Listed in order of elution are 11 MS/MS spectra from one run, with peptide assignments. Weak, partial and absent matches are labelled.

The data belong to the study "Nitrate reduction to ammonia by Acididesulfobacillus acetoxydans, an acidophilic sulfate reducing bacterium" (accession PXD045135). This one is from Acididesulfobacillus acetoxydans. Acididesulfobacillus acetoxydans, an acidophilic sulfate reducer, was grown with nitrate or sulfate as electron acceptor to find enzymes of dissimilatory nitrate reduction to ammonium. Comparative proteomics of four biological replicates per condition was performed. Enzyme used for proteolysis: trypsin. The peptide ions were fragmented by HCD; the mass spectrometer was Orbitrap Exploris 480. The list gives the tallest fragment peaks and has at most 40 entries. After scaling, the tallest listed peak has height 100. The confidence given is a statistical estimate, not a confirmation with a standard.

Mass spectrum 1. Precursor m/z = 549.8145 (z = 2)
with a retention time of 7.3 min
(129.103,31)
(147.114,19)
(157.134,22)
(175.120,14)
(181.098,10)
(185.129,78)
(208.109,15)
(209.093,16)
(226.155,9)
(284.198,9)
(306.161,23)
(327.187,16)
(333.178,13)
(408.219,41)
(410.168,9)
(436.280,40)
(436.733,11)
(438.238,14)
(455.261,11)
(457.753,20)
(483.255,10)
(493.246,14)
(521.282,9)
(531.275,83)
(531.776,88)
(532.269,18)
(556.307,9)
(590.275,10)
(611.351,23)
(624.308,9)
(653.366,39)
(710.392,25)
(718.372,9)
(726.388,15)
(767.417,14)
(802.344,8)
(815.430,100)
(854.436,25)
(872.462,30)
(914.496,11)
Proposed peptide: LAVPKQEKDA
Certainty: 0.99
Assignments:
ion	m/z
a2	157.134
b2	185.129
b3	284.198
y3	333.178
y7++	408.219
y8++	457.753
int(PKQE)	483.255
y5	590.275
int(PKQEK)	611.351
y6	718.372
y7	815.430
y8	914.496

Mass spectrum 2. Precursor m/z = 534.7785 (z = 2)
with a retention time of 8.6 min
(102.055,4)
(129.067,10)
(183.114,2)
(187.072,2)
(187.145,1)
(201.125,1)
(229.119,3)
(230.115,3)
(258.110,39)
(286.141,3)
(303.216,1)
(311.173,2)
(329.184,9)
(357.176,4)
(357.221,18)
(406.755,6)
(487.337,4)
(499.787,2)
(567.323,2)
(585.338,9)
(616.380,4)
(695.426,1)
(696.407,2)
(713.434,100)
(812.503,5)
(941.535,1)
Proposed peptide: TLELHEGNR
Certainty: 0.60
Assignments:
ion	m/z
imm(E)	102.055
a2	187.145
Another precursor seems to contribute: AGEVPEAIRK, 2+, precursor 535.31. Ions: b2 129.067, b3 258.110, y2 303.216, b4 357.176, y4 487.337, y5 616.380, y6 713.434, y7 812.503

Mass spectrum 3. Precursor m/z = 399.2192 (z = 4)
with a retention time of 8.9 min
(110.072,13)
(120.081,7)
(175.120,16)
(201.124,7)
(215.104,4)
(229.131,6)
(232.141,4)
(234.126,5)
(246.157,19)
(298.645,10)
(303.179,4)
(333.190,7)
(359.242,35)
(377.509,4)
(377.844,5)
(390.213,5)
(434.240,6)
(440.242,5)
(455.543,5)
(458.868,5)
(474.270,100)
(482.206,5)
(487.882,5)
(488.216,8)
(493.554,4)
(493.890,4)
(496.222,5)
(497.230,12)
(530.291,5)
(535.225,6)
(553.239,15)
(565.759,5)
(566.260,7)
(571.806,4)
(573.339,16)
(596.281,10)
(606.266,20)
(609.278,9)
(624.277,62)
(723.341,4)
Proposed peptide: IRDKGREFGTTTGR
Certainty: 0.90
Assignments:
ion	m/z
imm(F)	120.081
y1	175.120
y2	232.141
y3	333.190
y4	434.240
b9++	530.291
b10-H2O++	571.806
Another precursor seems to contribute: AGHTEGAVDLAR, 3+, precursor 399.54. Ions: y2 246.157, y3 359.242, y4 474.270, b6 553.239, y5 573.339, b7 624.277, b8 723.341

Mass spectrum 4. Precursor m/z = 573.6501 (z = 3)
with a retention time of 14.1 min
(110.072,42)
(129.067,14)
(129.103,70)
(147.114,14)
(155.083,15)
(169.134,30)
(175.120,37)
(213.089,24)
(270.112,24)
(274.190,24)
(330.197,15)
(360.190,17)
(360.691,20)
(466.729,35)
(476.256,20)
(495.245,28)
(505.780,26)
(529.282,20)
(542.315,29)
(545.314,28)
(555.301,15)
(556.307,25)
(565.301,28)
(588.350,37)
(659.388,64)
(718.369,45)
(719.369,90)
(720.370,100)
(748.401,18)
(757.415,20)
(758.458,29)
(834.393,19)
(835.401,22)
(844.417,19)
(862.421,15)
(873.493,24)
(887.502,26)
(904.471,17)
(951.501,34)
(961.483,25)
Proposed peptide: AGEQGKGFSVVAGEVRK
Certainty: 0.90
Assignments:
ion	m/z
b2	129.067
y1-H2O	129.103
y1	147.114
y6++	330.197
y5	588.350
y6	659.388
y7	758.458
b9	862.421
b10	961.483

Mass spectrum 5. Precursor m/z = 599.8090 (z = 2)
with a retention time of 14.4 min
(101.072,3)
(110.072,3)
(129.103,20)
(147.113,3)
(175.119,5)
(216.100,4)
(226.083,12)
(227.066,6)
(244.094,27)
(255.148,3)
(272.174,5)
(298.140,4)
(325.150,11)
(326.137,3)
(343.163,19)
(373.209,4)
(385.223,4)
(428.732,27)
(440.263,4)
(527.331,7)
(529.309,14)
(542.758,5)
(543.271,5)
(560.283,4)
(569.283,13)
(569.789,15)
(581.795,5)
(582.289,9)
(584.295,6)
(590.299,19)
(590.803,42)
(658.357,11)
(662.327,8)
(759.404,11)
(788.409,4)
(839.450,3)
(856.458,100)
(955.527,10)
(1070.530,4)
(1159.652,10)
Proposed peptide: QDVPTEGLSPR
Certainty: 0.99
Assignments:
ion	m/z
a1	101.072
y1	175.119
a2	216.100
b2-H2O	226.083
b2-NH3	227.066
b2	244.094
y2-NH3	255.148
y2	272.174
b3-H2O	325.150
b3-NH3	326.137
b3	343.163
y8++	428.732
y5	529.309
p-H2O++	590.803
y6	658.357
y7	759.404
y8	856.458
y9	955.527

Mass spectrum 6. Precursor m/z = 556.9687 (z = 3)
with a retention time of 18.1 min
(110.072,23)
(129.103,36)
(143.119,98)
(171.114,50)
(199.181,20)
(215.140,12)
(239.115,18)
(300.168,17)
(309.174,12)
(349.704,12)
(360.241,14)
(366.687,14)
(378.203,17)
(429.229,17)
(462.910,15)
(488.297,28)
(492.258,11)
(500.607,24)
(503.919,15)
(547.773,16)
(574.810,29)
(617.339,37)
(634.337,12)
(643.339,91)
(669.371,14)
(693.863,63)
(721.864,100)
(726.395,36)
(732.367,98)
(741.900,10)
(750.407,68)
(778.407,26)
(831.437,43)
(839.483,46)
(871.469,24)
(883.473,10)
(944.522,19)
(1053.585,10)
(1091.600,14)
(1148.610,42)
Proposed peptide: ILSALNERPEFHSR
Certainty: 0.60
Assignments:
ion	m/z
imm(H)	110.072
a2	199.181
y12++	721.864
y13++	778.407
Another precursor seems to contribute: AVLTHGFLVDEQGRK, 3+, precursor 557.31. Ions: b2 171.114, y4 488.297, y5 617.339, b7 726.395, y6 732.367, y7 831.437, y8 944.522, y10 1148.610

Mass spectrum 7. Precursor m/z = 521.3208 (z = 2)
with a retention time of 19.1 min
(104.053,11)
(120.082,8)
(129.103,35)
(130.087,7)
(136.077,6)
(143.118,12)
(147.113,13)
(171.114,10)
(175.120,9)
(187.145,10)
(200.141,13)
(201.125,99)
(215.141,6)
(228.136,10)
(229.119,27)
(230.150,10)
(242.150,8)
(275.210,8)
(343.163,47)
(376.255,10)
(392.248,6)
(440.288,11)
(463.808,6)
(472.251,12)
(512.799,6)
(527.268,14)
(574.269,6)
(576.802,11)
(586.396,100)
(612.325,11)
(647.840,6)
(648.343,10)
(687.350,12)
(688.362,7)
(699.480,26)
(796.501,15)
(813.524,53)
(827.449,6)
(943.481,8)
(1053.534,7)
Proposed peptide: DLNLPLTKK
Certainty: 0.99
Assignments:
ion	m/z
y1-H2O	129.103
y1-NH3	130.087
y1	147.113
int(LT-CO)	187.145
int(LN-CO)	200.141
a2	201.125
int(LT)	215.141
int(LN)	228.136
b2	229.119
int(TK)	230.150
y2	275.210
b3	343.163
y3	376.255
int(PLTK)	440.288
y8++	463.808
y5	586.396
y6	699.480
y7-NH3	796.501
y7	813.524

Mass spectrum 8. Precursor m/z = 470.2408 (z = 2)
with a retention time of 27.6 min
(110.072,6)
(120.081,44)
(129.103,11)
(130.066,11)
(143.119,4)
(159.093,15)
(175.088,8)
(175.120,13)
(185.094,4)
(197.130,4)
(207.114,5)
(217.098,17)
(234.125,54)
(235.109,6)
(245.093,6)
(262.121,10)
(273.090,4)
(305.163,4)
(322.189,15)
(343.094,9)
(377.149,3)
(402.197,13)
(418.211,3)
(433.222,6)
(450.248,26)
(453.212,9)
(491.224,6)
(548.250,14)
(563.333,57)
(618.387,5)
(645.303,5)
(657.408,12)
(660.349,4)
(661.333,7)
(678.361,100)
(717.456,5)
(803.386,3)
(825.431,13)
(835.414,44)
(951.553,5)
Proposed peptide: NFDLQFR
Certainty: 0.99
Assignments:
ion	m/z
imm(F)	120.081
y1	175.120
a2	234.125
b2-NH3	245.093
b2	262.121
y2-NH3	305.163
y2	322.189
b3	377.149
y3-NH3	433.222
y3	450.248
y4	563.333
y5-H2O	660.349
y5-NH3	661.333
y5	678.361
y6	825.431

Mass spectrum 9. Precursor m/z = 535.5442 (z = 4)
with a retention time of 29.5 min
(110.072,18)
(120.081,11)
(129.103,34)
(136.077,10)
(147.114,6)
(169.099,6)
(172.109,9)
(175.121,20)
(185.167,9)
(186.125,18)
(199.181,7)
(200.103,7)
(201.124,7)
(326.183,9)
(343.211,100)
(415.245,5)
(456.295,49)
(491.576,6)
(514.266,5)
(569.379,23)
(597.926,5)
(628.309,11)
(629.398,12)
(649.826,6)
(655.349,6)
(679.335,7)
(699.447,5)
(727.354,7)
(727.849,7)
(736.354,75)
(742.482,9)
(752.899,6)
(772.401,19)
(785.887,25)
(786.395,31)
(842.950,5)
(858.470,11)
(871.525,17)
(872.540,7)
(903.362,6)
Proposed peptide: GKAWKFGHDIDTDVIIPAR
Certainty: 0.90
Assignments:
ion	m/z
imm(H)	110.072
imm(F)	120.081
b2-NH3	169.099
y3++	172.109
y1	175.121
b2	186.125
y3-NH3	326.183
y3	343.211
y4	456.295
b9++	514.266
y5	569.379
b11++	628.309
b13-H2O++	727.354
b13-NH3++	727.849
b13++	736.354
b14++	785.887
b14++ isotope	786.395

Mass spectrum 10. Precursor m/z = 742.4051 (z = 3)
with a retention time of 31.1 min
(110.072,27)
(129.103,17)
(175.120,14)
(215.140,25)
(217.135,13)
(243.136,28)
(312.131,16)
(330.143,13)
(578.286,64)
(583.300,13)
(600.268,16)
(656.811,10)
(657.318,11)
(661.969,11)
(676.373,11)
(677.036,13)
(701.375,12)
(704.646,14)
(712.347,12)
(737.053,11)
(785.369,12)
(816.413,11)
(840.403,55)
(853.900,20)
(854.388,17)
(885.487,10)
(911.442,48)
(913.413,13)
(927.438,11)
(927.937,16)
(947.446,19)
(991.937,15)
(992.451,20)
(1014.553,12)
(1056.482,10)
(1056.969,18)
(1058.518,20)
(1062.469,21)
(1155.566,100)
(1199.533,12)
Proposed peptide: TPKEALTQANDEVNRILQGK
Certainty: 0.60
Assignments:
ion	m/z
y1-H2O	129.103
y16++	885.487
Another precursor seems to contribute: IEEFHQEIHDMDEHLFR, 3+, precursor 742.34. Ions: y1 175.120, b2 243.136, y5 701.375, y7 947.446, y8 1062.469, y9 1199.533

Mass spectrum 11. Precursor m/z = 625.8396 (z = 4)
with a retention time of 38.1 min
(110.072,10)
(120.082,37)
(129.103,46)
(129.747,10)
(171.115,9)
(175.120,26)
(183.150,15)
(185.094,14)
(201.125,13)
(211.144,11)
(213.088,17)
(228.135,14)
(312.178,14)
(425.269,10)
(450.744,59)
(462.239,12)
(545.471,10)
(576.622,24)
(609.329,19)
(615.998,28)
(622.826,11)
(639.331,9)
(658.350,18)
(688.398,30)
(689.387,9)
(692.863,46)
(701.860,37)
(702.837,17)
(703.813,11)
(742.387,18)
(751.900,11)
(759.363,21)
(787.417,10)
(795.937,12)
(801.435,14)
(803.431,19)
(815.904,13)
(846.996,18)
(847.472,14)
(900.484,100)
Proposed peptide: VKAPDPARDFFASVVPDEALLSR
Certainty: 0.90
Assignments:
ion	m/z
imm(F)	120.082
y1	175.120
int(PD-CO)	185.094
int(LS)	201.125
b2-NH3	211.144
int(PD)	213.088
y8++	450.744
b11++	622.826
b12++	658.350
y6	688.398
b13-H2O++	692.863
b13++	701.860
b14-H2O++	742.387
y7	803.431
y8	900.484